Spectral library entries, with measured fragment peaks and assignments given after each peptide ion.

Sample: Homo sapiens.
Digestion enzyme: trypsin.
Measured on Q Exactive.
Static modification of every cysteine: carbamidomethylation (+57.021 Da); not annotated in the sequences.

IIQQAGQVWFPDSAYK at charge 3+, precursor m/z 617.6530
-----
147.112, 17.7% = y1
159.091, 84.3% = W immonium
175.118, 14.7%
183.112, 6.5%
185.164, 8.6%
186.086, 7.4% = int GQ
187.086, 11.9%
187.143, 50.6%
199.180, 23.6% = a2
201.122, 7.9%
213.086, 13.1% = int PD
215.138, 10.4%
218.150, 8.5%
223.107, 7.0%
227.174, 10.3% = b2
228.133, 7.6% = int QV
235.143, 14.9%
240.097, 9.1%
242.149, 9.1% = int IQ
257.123, 21.9% = int QQ
277.117, 10.0%
294.173, 7.5%
300.118, 11.7% = int PDS
301.128, 10.9%
306.157, 8.9%
310.177, 13.5% = y2
311.133, 7.1%
313.187, 6.9%
340.665, 16.8% = y6^2+
353.144, 9.6%
354.152, 7.4%
355.233, 6.8% = b3
368.154, 7.7%
370.206, 9.1% = int IQQ
371.154, 11.3% = int PDSA
385.728, 7.9%
428.250, 21.7%
447.255, 19.2%
468.244, 24.0% = y4
483.290, 9.2% = b4
491.768, 8.6%
506.221, 10.3%
534.217, 10.2% = int PDSAY
554.329, 12.2% = b5
583.273, 8.3% = y5
619.332, 10.0%
633.333, 7.5%
664.353, 6.5%
680.322, 100.0% = y6
689.357, 8.0%
690.355, 12.0%
704.866, 10.2%
728.405, 8.2%
739.406, 17.5% = b7
770.448, 17.0%
777.388, 18.8%
794.421, 8.8%
819.887, 17.1%
820.388, 21.1%
827.389, 43.5% = y7
838.476, 14.5% = b8
973.530, 8.8%
982.526, 9.1%
1013.467, 20.8% = y8
-----
Posterior probability: 99%

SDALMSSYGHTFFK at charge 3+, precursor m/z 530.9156
-----
147.112, 46.4% = y1
157.060, 55.6%
157.133, 77.4%
159.091, 59.8%
169.133, 17.9%
171.112, 16.2%
173.128, 20.1%
175.071, 43.1% = a2
175.118, 38.5%
183.149, 13.3%
185.128, 59.2%
185.164, 26.1%
195.087, 17.5%
197.128, 13.3%
201.123, 20.4%
203.066, 100.0% = b2
215.138, 16.1%
217.136, 21.3%
223.106, 19.6%
227.102, 12.6%
228.134, 14.4%
234.145, 22.7%
239.114, 25.1%
248.160, 17.8%
249.122, 18.9%
249.159, 71.8%
274.102, 67.0% = b3
277.120, 17.9%
277.150, 18.7% = y2-NH3
288.202, 13.5%
294.180, 17.6% = y2
341.183, 19.4%
347.230, 19.9%
440.177, 19.3%
510.289, 13.5%
537.250, 27.0% = y9^2+
542.297, 18.9% = y4
582.307, 42.4%
597.260, 22.0%
602.773, 20.3% = y10^2+
630.829, 14.2%
631.340, 21.5%
632.333, 12.7%
653.803, 18.8%
657.360, 18.7%
659.340, 21.0%
664.402, 25.5%
701.388, 16.3%
717.399, 13.0%
724.317, 13.1%
736.380, 35.4% = y6
737.374, 18.3%
768.393, 16.2%
773.368, 16.8%
777.488, 25.4%
786.404, 46.3%
899.441, 24.3% = y7
943.538, 13.1%
949.468, 30.2%
950.459, 20.1%
963.487, 15.2%
986.469, 30.7% = y8
1073.501, 54.3% = y9
1204.539, 18.5% = y10
-----
Posterior probability: 99%

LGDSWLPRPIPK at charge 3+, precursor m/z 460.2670
-----
143.118, 7.1% = a2
147.113, 9.1% = y1
159.091, 38.4% = W immonium
171.113, 10.3% = b2
173.128, 7.2%
175.119, 7.4%
187.087, 4.1%
187.144, 39.8%
193.097, 9.7%
199.180, 4.9%
201.123, 3.7%
215.139, 11.5%
221.092, 7.5%
223.107, 7.3%
226.155, 10.4% = y2-H2O
228.114, 3.8%
244.165, 48.7% = y2
246.124, 9.0% = int SW-CO
254.161, 7.2% = int PR
260.087, 4.6% = int GDS
262.149, 3.7%
272.177, 4.9%
274.118, 15.1% = int SW
286.139, 5.0% = b3
334.175, 6.3%
354.232, 4.0% = y6^2+
361.218, 4.9%
371.135, 8.2% = int DSW-H2O
389.145, 4.4% = int DSW
400.159, 9.5%
410.773, 5.2% = y7^2+
418.172, 8.8%
428.156, 10.6%
436.303, 4.0%
446.166, 5.9% = int GDSW
464.298, 7.3% = int LPRP
474.303, 15.9%
503.814, 4.9% = y8^2+
517.288, 3.2%
531.256, 4.3% = a5
541.239, 4.0% = b5-H2O
547.329, 11.5% = y9^2+
559.250, 3.5% = b5
574.309, 18.8%
579.360, 7.6%
587.388, 13.1%
604.843, 6.1% = y10^2+
633.352, 23.9% = y11^2+
689.446, 4.7%
690.432, 6.6% = y6-NH3
692.443, 3.7%
700.470, 7.3%
705.349, 41.0%
707.455, 100.0% = y6
722.360, 4.6%
763.457, 3.3%
820.539, 30.5% = y7
822.514, 7.2%
850.492, 7.9%
937.523, 5.0%
965.520, 7.6%
994.547, 17.4% = a9
1006.620, 8.0% = y8
1022.541, 24.8% = b9
-----
Posterior probability: 99%

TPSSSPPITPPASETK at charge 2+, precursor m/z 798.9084
-----
147.112, 6.4% = y1
155.081, 8.9%
169.133, 12.3%
171.112, 15.4% = a2
173.092, 7.1%
175.118, 5.9%
185.091, 10.5% = int PS
197.128, 13.2%
199.107, 23.7% = b2
248.160, 14.6% = y2
249.159, 5.9%
254.113, 10.6%
256.128, 16.0% = int PAS
268.128, 9.3% = b3-H2O
277.153, 12.7%
286.138, 9.1% = b3
308.195, 9.8% = int PPI
327.165, 5.9%
337.149, 10.2%
341.145, 7.3%
355.160, 14.4% = b4-H2O
361.207, 8.7%
409.242, 10.7% = int PPIT
418.206, 5.9%
424.181, 22.9%
440.216, 11.6%
442.190, 40.5% = b5-H2O
455.258, 17.9%
460.200, 24.0% = b5
464.233, 8.2% = y4
520.779, 7.3% = y10^2+
524.270, 9.9%
529.294, 15.3%
539.239, 6.4% = b6-H2O
564.782, 10.4%
565.281, 11.1%
569.308, 80.4% = y11^2+
606.299, 5.6%
632.321, 6.9% = y6
692.343, 11.6%
711.363, 10.3% = y7-H2O
729.375, 100.0% = y7
772.389, 18.0%
820.375, 6.4%
830.427, 21.6% = y8
832.414, 7.2%
850.436, 6.0% = b9-H2O
851.415, 7.0%
868.432, 10.6% = b9
907.409, 9.8%
922.397, 11.2%
943.499, 6.6% = y9
1040.558, 34.5% = y10
1093.465, 18.3%
1119.596, 6.5% = y11-H2O
1128.551, 20.0%
1137.611, 90.2% = y11
1164.493, 13.7%
1214.604, 6.0%
1224.642, 11.7% = y12
1225.643, 11.7% = y12 isotope
1311.680, 6.1% = y13
1398.704, 9.4% = y14
1399.708, 10.9% = y14 isotope
-----
Posterior probability: 99%

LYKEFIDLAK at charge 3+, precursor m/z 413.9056
-----
143.118, 10.6%
147.112, 45.8% = y1
159.091, 20.5%
170.060, 11.9%
175.119, 47.6%
185.164, 15.0%
199.180, 60.9%
200.140, 11.1% = y2-H2O
201.123, 30.4% = y2-NH3
218.149, 49.1% = y2
221.128, 56.3%
223.155, 21.3%
225.098, 16.2%
227.174, 19.5%
229.117, 30.7%
230.128, 10.5%
233.164, 32.3%
234.123, 10.2%
240.134, 11.2%
249.123, 13.6%
249.159, 25.7% = a2
250.118, 29.4%
251.149, 50.3%
258.123, 9.9%
261.159, 14.6%
271.176, 14.2%
286.144, 10.4%
288.202, 17.4%
292.165, 21.9%
303.177, 23.9%
304.159, 16.1%
309.146, 16.3%
327.186, 12.6%
331.233, 34.5% = y3
364.233, 31.7%
376.183, 12.9% = int FID
390.170, 19.9%
401.287, 13.1%
404.169, 21.3%
416.259, 11.2%
421.207, 14.5% = int YKE
434.213, 10.4%
435.270, 31.9%
446.260, 60.0% = y4
472.322, 26.7%
482.276, 22.9% = y8^2+
505.230, 11.3% = int EFID
520.234, 17.7%
534.291, 11.1% = b4
548.354, 25.6%
549.357, 27.1%
559.344, 19.6% = y5
572.378, 13.3%
573.371, 14.0%
601.366, 100.0%
617.281, 86.4%
644.408, 11.7%
681.358, 15.8% = b5
706.413, 23.7% = y6
707.407, 11.1%
714.448, 25.3%
730.378, 20.1%
817.449, 11.8% = y7-H2O
835.454, 51.8% = y7
-----
Posterior probability: 99%